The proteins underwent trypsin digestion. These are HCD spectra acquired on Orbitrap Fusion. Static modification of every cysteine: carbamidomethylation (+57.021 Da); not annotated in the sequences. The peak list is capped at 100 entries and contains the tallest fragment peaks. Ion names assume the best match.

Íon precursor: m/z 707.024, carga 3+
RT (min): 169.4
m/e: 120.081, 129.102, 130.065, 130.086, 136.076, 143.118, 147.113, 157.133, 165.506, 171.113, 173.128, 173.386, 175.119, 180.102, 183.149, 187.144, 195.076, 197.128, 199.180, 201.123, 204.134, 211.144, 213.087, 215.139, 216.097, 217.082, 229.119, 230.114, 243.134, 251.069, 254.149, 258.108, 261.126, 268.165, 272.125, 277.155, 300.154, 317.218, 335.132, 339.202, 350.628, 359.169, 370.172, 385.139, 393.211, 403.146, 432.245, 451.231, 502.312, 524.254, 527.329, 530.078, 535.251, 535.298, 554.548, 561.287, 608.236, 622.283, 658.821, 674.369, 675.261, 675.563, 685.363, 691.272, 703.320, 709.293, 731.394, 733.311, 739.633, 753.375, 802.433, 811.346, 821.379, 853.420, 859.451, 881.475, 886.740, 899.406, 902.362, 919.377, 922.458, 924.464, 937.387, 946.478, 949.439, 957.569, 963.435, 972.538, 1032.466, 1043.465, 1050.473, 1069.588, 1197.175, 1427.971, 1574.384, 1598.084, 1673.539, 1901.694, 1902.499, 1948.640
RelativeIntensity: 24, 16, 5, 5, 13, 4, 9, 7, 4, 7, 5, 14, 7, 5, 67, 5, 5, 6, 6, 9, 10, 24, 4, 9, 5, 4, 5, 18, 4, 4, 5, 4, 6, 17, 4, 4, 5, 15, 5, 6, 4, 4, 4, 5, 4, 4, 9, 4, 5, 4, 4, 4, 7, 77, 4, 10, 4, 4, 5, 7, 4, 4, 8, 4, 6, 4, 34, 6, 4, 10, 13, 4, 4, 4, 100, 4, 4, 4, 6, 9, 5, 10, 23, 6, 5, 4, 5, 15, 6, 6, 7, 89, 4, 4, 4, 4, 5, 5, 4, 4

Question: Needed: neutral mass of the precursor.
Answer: M = (m/z − 1.00728) × 3 = 2118.050 Da.

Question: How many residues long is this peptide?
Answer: Its length is 21 residues.

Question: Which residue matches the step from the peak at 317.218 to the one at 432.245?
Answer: gap=115.027; residue=aspartate (D); residue mass=115.027

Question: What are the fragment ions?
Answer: 120.081 [Imm-F], 129.102 [y1-H2O], 130.086 [y1-NH3], 143.118 [int GL-CO], 147.113 [y1], 171.113 [int GL], 183.149 [int LP-CO], 201.123 [int DL-CO], 204.134 [y2], 211.144 [int LP], 213.087 [b2-NH3], 215.139 [int LE-CO], 216.097 [int QS], 217.082 [int SE], 229.119 [int DL], 230.114 [b2], 243.134 [int LE], 268.165 [int GLP], 300.154 [int EGL], 317.218 [y3], 339.202 [int PIGA], 370.172 [b4-H2O], 403.146 [int SEEG], 432.245 [y4], 535.251 [b5], 535.298 [y11^2+], 561.287 [y5], 622.283 [b6], 674.369 [y6], 731.394 [y7], 733.311 [b7-H2O], 802.433 [y8], 859.451 [y9], 919.377 [b9-H2O], 937.387 [b9], 972.538 [y10], 1032.466 [b10-H2O], 1050.473 [b10], 1069.588 [y11]

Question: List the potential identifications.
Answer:
1) TQSAFSEEGLPIGAGLEDLGK [99%]